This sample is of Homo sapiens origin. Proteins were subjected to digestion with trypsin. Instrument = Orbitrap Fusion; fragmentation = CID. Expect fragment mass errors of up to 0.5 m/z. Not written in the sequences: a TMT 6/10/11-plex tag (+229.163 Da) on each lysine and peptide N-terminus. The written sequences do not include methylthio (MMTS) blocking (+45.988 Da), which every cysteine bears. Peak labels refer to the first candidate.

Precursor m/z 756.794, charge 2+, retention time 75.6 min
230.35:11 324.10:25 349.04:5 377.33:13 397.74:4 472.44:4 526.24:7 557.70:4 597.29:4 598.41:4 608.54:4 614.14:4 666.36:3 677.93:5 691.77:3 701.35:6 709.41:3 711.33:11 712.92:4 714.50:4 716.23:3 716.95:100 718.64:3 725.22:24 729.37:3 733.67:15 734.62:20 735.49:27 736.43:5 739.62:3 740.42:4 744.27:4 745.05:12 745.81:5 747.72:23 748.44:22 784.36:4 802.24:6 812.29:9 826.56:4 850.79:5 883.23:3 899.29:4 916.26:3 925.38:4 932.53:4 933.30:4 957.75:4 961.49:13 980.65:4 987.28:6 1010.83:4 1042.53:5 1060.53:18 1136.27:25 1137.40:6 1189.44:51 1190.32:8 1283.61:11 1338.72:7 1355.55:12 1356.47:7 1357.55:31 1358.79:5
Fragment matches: y_2 324.10 | y_5 701.35 | y_6 802.24 | y_7 916.26 | y_8 987.28 | y_9 1136.27 | b_1 377.33 | b_2 526.24 | b_3 597.29 | b_4 711.33 | b_5 812.29 | b_6 961.49 | b_7 1060.53 | b_8 1189.44 | y_7-NH3 899.29 | b_7-H2O 1042.53 | prec-H2O^2 747.72 | y_9 13C 1137.40 | b_8 13C 1190.32
Best candidate: FCANTCVECR (very high, 99%)
Mods: only the fixed ones; Calculated mass: 1511.5725 Da; Protein match: Four and a half LIM domains protein 1 (FHL1, Q13642); Position in protein: 35-44; Residues the ladder does not order: C9-R10